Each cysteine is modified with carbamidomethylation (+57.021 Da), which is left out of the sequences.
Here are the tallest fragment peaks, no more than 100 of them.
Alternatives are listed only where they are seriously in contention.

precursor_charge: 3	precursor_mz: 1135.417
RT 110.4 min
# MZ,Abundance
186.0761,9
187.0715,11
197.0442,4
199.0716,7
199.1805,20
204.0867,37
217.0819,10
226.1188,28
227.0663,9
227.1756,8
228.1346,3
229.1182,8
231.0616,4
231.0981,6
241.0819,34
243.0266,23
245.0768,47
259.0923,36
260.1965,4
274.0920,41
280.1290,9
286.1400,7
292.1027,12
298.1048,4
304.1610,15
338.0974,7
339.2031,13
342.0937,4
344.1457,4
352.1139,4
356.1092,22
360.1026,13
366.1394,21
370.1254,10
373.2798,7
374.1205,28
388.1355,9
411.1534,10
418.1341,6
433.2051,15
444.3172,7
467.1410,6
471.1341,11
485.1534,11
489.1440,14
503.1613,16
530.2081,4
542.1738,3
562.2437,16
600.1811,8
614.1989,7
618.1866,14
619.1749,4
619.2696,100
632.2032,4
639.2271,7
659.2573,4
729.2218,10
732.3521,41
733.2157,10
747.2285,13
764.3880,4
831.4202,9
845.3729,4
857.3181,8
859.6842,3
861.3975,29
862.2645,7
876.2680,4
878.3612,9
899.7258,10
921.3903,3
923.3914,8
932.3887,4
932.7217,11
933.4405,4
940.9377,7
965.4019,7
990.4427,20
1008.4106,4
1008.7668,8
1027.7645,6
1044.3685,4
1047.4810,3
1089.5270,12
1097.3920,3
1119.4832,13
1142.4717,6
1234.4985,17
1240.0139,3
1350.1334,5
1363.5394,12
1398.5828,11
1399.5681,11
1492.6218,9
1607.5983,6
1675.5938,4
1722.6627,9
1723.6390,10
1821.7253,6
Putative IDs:
1) GEEEEDEEGYNDGEVDDEEDEEELGEEER via the M+1 peak - 60%
2) GEEEEDEEGYN[+0.9840]DGEVDDEEDEEELGEEER - 30%
Organism: Homo sapiens
Measured neutral mass: 3403.229 Da (M+1 peak)
Fragment annotation, taking the likeliest candidate:
mz,ion
187.0715,b2
286.1400,internal GEV
298.1048,b3-H2O
304.1610,y2
342.0937,internal DDE-H2O
344.1457,internal EVD
356.1092,internal EED-H2O
360.1026,internal DDE
370.1254,internal EEE-H2O
374.1205,internal EED
388.1355,internal EEE
433.2051,y3
489.1440,internal DDEE
503.1613,internal EEED
562.2437,y4
619.2696,y5
732.3521,y6
861.3975,y7
990.4427,y8
1119.4832,y9
1234.4985,y10
1363.5394,y11
1492.6218,y12
1607.5983,y13
1722.6627,y14
1821.7253,y15

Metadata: In terms of species, the sample is from Homo sapiens. Tryptic digest, 500 µg peptide input, HAMMOC (TiO2) phosphopeptide enrichment, single-shot label-free LC-MS/MS on Q Exactive. Experimental condition: material: colorectal cancer cell line; extract: HAMMOC phosphopeptide enrichment (TiO2); strain: HT29. The data were collected using HCD fragmentation.